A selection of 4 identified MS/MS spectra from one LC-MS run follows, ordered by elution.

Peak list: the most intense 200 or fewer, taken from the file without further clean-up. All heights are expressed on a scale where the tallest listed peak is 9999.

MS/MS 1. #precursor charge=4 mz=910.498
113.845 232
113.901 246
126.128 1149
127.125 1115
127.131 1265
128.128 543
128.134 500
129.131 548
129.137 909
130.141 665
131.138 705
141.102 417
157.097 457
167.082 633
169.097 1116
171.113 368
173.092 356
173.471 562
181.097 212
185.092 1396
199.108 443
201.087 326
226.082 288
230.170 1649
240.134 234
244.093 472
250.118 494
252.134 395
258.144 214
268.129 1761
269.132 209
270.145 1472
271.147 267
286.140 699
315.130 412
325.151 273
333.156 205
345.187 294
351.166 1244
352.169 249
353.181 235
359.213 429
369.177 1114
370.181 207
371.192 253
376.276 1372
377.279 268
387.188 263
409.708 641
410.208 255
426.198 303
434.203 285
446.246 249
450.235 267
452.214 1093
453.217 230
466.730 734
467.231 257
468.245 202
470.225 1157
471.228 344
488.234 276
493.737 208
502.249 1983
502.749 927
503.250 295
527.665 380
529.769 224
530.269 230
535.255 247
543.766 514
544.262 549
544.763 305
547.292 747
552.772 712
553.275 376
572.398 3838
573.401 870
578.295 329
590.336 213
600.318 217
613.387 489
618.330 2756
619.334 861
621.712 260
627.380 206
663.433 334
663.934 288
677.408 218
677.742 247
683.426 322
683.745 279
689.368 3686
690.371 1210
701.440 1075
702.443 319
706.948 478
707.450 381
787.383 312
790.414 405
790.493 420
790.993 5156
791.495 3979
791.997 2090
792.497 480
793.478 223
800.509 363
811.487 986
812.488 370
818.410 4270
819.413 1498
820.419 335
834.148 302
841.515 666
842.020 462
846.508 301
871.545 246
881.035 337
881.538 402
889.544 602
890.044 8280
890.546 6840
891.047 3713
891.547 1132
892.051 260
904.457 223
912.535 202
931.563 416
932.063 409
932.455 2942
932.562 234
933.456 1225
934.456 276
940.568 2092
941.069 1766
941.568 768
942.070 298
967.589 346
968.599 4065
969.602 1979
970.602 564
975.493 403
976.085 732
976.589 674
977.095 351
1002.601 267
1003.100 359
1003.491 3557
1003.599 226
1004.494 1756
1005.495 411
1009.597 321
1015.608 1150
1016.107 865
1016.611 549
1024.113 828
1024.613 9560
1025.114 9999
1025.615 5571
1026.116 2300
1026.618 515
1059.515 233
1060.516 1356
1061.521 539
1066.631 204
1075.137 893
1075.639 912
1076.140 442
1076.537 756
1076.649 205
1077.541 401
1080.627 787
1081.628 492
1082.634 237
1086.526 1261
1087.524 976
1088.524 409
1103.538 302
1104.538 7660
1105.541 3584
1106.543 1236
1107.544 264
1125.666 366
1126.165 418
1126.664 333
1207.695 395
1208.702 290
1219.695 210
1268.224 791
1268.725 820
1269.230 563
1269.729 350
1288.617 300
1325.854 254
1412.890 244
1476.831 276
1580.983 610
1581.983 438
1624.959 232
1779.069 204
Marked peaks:
1025.114,y16²⁺+i
1024.613,y16²⁺
890.044,y13²⁺
1104.538,b9
890.546,y13²⁺+i
1025.615,y16²⁺+2i
790.993,y11²⁺
818.410,b6
968.599,y7
791.495,y11²⁺+i
572.398,y3
891.047,y13²⁺+2i
689.368,b5
1105.541,b9+i
1003.491,b8
932.455,b7
618.330,b4
1026.116,y16²⁺+3i
940.568,y14²⁺
791.997,y11²⁺+2i
969.602,y7+i
941.069,y14²⁺+i
268.129,int. TPS-H2O
1004.494,b8+i
230.170,whole tag
819.413,b6+i
270.145,int. ATP
185.092,int. PS
376.276,y1
127.131,reporter
1086.526,b9-H2O
1106.543,b9+2i
933.456,b7+i
690.371,b5+i
1015.608,y16-H2O²⁺
126.128,reporter
891.547,y13²⁺+3i
169.097,int. PA
127.125,reporter
701.440,y4
811.487,int. PTPASK[+229.1629]
1087.524,b9-H2O+i
1075.639,y17²⁺+i
129.137,reporter
1075.137,y17²⁺
573.401,y3+i
1016.107,y16-H2O²⁺+i
619.334,b4+i
1268.725,y21²⁺+i
1268.224,y21²⁺
941.568,y14²⁺+2i
1076.537,a9
547.292,b3
976.085,y15²⁺
131.138,reporter
286.140,int. TPS
976.589,y15²⁺+i
841.515,y12²⁺
130.141,reporter
167.082,int. PS-H2O
1580.983,y11
970.602,y7+2i
1269.230,y21²⁺+2i
1016.611,y16-H2O²⁺+2i
129.131,reporter
128.128,reporter
128.134,reporter
613.387,int. PASK[+229.1629]
792.497,y11²⁺+3i
706.948,y9²⁺
244.093,int. EN
842.020,y12²⁺+i
157.097,int. PS-CO
199.108,int. TP
1076.140,y17²⁺+2i
1581.983,y11+i
359.213,b1
1126.165,y18²⁺+i
141.102,int. PA-CO
931.563,y14-H2O²⁺
315.130,int. AEN
1005.495,b8+2i
1088.524,b9-H2O+2i
932.063,y14-H2O²⁺+i
790.414,a6
975.493,a8
881.538,y13-NH3²⁺
1077.541,a9+i
252.134,int. ATP-H2O
707.450,y9²⁺+i
527.665,y11³⁺
812.488,int. PTPASK[+229.1629]+i
171.113,int. AV
1125.666,y18²⁺
800.509,y5
173.092,int. TA
977.095,y15²⁺+2i
1269.729,y21²⁺+3i
881.035,y13-H2O²⁺
820.419,b6+2i
663.433,y8²⁺
1126.664,y18²⁺+2i
201.087,int. AE
683.426,y4-H2O
702.443,y4+i
1288.617,b11
942.070,y14²⁺+3i
226.082,int. EN-H2O
663.934,y8²⁺+i
934.456,b7+2i
488.234,int. PSTTT
377.279,y1+i
271.147,int. ATP+i
1107.544,b9+3i
387.188,int. TPST
1325.854,y8
371.192,int. TTPA
446.246,b2
871.545,y6
1412.890,y9
932.562,y14-H2O²⁺+2i
904.457,a7
600.318,b4-H2O
590.336,a4
181.097,int. TP-H2O
1219.695,y20²⁺
269.132,int. TPS-H2O+i
627.380,y14³⁺
1076.649,y17²⁺+3i
1779.069,y13
1066.631,y17-NH3²⁺
468.245,int. PATPT
First choice: [+229.1629]-ESTAAENATPSTTTPATPTPASK[+229.1629]PAVEPVK[+229.1629]
Reliability: near certain

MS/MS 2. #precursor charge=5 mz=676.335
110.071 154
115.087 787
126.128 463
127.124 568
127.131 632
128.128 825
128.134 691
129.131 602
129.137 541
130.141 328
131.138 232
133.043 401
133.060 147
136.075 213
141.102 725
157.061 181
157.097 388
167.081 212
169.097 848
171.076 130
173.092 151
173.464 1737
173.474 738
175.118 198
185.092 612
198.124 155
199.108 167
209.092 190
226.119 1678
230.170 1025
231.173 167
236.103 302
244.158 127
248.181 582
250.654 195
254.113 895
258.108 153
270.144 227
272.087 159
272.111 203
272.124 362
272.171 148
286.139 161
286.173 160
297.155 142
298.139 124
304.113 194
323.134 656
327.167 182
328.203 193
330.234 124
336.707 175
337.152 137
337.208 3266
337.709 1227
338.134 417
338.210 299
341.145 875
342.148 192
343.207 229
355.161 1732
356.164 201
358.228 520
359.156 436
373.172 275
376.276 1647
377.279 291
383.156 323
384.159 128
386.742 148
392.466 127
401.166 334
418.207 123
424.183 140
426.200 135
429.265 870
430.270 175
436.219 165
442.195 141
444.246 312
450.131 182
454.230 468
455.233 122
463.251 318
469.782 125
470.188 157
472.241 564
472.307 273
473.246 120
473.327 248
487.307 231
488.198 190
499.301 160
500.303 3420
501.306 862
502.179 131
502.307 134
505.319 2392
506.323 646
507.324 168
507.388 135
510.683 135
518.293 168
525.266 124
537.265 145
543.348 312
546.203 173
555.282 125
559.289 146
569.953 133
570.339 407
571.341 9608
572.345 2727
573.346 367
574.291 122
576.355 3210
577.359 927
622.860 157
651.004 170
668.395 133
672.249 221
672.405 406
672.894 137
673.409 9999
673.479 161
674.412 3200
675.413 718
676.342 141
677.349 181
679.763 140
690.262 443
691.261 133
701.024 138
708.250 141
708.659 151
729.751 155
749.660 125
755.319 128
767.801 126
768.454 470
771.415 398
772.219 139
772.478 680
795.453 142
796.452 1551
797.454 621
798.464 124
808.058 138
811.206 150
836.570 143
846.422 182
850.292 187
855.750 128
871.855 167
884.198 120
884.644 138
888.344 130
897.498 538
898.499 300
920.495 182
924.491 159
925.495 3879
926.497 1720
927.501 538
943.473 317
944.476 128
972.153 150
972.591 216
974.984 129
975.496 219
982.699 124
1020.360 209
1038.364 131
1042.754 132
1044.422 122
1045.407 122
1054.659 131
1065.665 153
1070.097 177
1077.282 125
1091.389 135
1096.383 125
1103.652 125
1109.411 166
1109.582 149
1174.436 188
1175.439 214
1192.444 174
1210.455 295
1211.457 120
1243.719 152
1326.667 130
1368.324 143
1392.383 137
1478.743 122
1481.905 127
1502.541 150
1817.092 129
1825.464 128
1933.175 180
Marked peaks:
673.409,y4
571.341,b4
925.495,b7
500.303,b3
337.208,y4²⁺
576.355,y3
674.412,y4+i
572.345,b4+i
505.319,y2
355.161,int. PQE
926.497,b7+i
226.119,int. PQ
376.276,y1
796.452,b6
337.709,y4²⁺+i
230.170,whole tag
577.359,y3+i
254.113,int. PSS-H2O
429.265,b2
501.306,b3+i
169.097,int. AP
128.128,reporter
141.102,int. AP-CO
675.413,y4+2i
128.134,reporter
772.478,y5
506.323,y2+i
127.131,reporter
797.454,b6+i
185.092,int. PS
129.131,reporter
127.124,reporter
472.241,int. PSSSL
129.137,reporter
897.498,a7
927.501,b7+2i
358.228,b1
768.454,a6
126.128,reporter
359.156,int. PSSS
133.043,imm. C(cam)
157.097,int. PS-CO
573.346,b4+2i
272.124,int. PSS
401.166,int. EPSS
130.141,reporter
543.348,a4
898.499,a7+i
338.210,y4²⁺+2i
377.279,y1+i
373.172,int. TPSS
472.307,a3
131.138,reporter
487.307,y2-H2O
270.144,int. ATP
972.591,y7
167.081,int. PS-H2O
356.164,int. PQE+i
304.113,int. SSE
328.203,y4-H2O²⁺
488.198,int. PSSES
450.131,int. SSDC[+57.0215]
430.270,b2+i
507.324,y2+2i
199.108,int. TP
231.173,whole tag+i
286.139,int. TPS
198.124,int. PQ-CO
258.108,int. QE
1243.719,y10
173.092,int. TA
1109.582,b9
386.742,y5²⁺
297.155,int. APQ
442.195,int. QEPS
337.152,int. PQE-H2O
426.200,int. APQE
502.307,b3+2i
668.395,b5
244.158,y2-H2O²⁺
298.139,int. PAE
330.234,a1
798.464,b6+2i
473.246,int. PSSSL+i
First choice: [+229.1629]-QAAAPQEPSSESSDC[+57.0215]STATPSSSLVPAEK[+229.1629]
Reliability: very likely

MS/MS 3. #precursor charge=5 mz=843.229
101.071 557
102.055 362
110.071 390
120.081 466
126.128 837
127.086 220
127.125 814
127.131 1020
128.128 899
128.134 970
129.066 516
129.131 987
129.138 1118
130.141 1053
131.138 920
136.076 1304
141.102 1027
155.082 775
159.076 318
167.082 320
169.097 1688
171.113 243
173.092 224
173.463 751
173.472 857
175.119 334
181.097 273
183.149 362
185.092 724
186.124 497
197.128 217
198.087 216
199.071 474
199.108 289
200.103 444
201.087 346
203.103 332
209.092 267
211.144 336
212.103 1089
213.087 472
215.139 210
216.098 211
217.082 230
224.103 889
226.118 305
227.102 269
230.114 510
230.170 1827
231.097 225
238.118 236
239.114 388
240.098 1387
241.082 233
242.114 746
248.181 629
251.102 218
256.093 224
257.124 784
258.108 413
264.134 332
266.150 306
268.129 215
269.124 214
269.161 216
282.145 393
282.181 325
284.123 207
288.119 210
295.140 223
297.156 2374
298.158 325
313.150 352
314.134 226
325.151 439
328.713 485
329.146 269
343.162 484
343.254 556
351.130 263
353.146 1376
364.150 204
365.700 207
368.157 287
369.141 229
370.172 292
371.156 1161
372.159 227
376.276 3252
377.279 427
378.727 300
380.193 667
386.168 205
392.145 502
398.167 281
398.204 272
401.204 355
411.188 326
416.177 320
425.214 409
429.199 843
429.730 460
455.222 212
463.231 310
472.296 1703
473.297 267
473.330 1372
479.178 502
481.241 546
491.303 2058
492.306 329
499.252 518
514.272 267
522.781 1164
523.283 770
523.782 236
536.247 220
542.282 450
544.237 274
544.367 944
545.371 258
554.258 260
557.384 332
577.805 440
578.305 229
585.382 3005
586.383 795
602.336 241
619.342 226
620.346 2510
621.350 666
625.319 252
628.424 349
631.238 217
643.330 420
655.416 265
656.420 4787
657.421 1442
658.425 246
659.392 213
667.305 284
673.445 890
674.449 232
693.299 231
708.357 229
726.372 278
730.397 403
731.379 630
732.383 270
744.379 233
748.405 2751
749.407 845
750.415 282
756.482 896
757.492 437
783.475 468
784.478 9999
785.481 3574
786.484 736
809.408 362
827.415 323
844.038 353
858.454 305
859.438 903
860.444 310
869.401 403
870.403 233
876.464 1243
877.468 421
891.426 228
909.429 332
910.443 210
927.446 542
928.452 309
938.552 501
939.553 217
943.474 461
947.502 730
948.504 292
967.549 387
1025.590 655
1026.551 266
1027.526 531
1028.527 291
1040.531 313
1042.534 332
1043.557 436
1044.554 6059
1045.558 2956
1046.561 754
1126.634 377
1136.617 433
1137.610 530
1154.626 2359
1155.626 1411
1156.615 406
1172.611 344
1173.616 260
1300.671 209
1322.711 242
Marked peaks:
784.478,b5
1044.554,y7
656.420,b4
785.481,b5+i
376.276,y1
585.382,b3
1045.558,y7+i
748.405,y4
620.346,y3
297.156,int. AQP
1154.626,b9
491.303,y2
230.170,whole tag
472.296,b2
169.097,int. PA
657.421,b4+i
1155.626,b9+i
240.098,int. EQ-H2O
876.464,y5
522.781,y7²⁺
371.156,int. PGSE
129.138,reporter
212.103,int. QT-H2O
130.141,reporter
141.102,int. PA-CO
127.131,reporter
129.131,reporter
128.134,reporter
131.138,reporter
859.438,y5-NH3
128.128,reporter
756.482,a5
224.103,int. PGS-H2O
749.407,y4+i
429.199,int. PTTE
126.128,reporter
127.125,reporter
586.383,b3+i
257.124,int. QQ
155.082,int. PG
523.283,y7²⁺+i
1046.561,y7+2i
242.114,int. PGS
786.484,b5+2i
947.502,y6
185.092,int. TT-H2O
621.350,y3+i
1025.590,b8
731.379,y4-NH3
101.071,imm. Q
343.254,b1
1027.526,y7-NH3
1137.610,b9-NH3
499.252,int. PAQTT
230.114,int. QT
938.552,b7
199.071,int. SE-H2O
213.087,int. TE-H2O
429.730,y5-H2O²⁺
542.282,int. PTTEI
200.103,int. AQ
577.805,y8-H2O²⁺
1136.617,b9-H2O
377.279,y1+i
877.468,y5+i
643.330,int. PTTEIT
258.108,int. EQ
425.214,int. QQPA
730.397,y4-H2O
1126.634,a9
102.055,imm. E
401.204,int. TTPT
628.424,a4
201.087,int. AE
1172.611,y8
203.103,int. TT
557.384,a3
492.306,y2+i
298.158,int. AQP+i
416.177,int. QSAE
159.076,int. SA
860.444,y5-NH3+i
226.118,int. QP
858.454,y5-H2O
948.504,y6+i
370.172,int. QPGS
1028.527,y7-NH3+i
199.108,int. TP
368.157,int. EQQ-H2O
750.415,y4+2i
181.097,int. TP-H2O
398.204,int. PAQT
732.383,y4-NH3+i
329.146,int. AEQ
227.102,int. EP
473.297,b2+i
514.272,y7-NH3²⁺
209.092,int. EP-H2O
1026.551,y7-H2O
1173.616,y8+i
554.258,int. PAQQE
658.425,b4+2i
171.113,int. TP-CO
1322.711,b11
602.336,y3-H2O
523.782,y7²⁺+2i
217.082,int. SE
578.305,y8-H2O²⁺+i
372.159,int. PGSE+i
314.134,int. SEP
231.097,int. TE
173.092,int. AE-CO
127.086,int. PG-CO
197.128,int. IT-H2O
939.553,b7+i
198.087,int. QS-H2O
216.098,int. QS
215.139,int. IT
288.119,int. SAE
1300.671,y9
365.700,y4-H2O²⁺
386.168,int. EQQ
First choice: [+229.1629]-LELAQPGSEPAQTTPTTEITTTQSAEQQPAQQEDK[+229.1629]
Reliability: very likely

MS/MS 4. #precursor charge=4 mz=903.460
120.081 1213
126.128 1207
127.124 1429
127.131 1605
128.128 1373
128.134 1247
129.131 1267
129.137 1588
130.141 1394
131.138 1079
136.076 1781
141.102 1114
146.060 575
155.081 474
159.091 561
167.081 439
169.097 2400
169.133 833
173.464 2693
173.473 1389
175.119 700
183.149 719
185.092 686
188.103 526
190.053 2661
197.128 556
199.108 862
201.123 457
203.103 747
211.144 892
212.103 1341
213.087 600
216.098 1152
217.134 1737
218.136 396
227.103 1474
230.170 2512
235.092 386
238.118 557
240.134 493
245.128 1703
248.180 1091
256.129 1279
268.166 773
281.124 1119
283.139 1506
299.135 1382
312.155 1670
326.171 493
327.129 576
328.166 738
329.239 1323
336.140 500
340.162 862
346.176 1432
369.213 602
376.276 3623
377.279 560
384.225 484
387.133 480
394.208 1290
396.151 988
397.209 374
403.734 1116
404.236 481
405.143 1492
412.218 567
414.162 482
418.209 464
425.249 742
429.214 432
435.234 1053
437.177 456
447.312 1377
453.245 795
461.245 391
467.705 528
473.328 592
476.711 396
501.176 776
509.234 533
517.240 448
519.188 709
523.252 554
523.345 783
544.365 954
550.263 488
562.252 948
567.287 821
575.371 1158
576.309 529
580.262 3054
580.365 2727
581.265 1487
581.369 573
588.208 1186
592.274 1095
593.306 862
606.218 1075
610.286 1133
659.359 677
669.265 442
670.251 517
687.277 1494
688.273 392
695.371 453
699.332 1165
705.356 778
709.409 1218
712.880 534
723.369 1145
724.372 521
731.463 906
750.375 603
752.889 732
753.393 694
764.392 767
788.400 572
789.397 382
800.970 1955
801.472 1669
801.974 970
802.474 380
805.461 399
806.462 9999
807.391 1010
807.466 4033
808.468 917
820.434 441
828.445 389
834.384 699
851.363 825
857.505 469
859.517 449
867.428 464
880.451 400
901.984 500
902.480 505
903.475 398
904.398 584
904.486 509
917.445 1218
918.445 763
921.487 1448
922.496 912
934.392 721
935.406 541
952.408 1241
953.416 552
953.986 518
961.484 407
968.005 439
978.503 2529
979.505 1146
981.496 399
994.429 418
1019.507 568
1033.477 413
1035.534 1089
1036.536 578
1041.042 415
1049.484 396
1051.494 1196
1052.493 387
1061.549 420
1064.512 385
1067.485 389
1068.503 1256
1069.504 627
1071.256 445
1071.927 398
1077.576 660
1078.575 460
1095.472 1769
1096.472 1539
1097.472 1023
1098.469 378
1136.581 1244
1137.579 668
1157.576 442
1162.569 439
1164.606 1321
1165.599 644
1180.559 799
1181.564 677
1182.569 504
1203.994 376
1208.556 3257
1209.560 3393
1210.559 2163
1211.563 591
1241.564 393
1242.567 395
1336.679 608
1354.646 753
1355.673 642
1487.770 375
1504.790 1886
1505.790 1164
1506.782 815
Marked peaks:
806.462,y5
807.466,y5+i
376.276,y1
580.365,y3
190.053,b1
230.170,whole tag
1504.790,y12
312.155,int. PVD
127.131,reporter
129.137,reporter
283.139,int. PGQ
687.277,b6-H2O
405.143,b3
921.487,y6
127.124,reporter
130.141,reporter
299.135,int. PNS
128.128,reporter
256.129,int. PAS
129.131,reporter
128.134,reporter
1136.581,y8
709.409,y4
120.081,imm. F
126.128,reporter
588.208,b5-H2O
1505.790,y12+i
610.286,int. PVDPNS
281.124,int. PNS-H2O
403.734,y5²⁺
1035.534,y7
131.138,reporter
606.218,b5
808.468,y5+2i
922.496,y6+i
340.162,int. PGQG
1506.782,y12+2i
453.245,int. PGQGL
523.345,y2
501.176,b4-H2O
268.166,int. GLP
752.889,y12²⁺
519.188,b4
753.393,y12²⁺+i
1137.579,y8+i
369.213,int. SIPA
1036.536,y7+i
327.129,int. DPN
581.369,y3+i
412.218,int. PNSI
377.279,y1+i
238.118,int. PAS-H2O
523.252,int. PVDPN
414.162,int. DPNS
404.236,y5²⁺+i
387.133,b3-H2O
695.371,y11-H2O²⁺
461.245,y6²⁺
1487.770,y12-NH3
First choice: [+42.0106]-M[+15.9949]NTNSVINPGQGLPVDPNSIPASLTNDPEGFK[+229.1629]
Reliability: very likely

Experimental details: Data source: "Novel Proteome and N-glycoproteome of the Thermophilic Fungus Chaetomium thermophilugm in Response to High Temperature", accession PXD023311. This one is from Thermochaetoides thermophila. Sample details: strain: CGMCC 3.17990; material: mycelium; medium: CCM medium; time: 3 days growth; temperature: 30, 50 and 55 °C mixed in one TMT set; fraction: 2. Proteins were cut into peptides with trypsin. Tandem mass spectra were obtained on Q Exactive Plus by means of HCD fragmentation.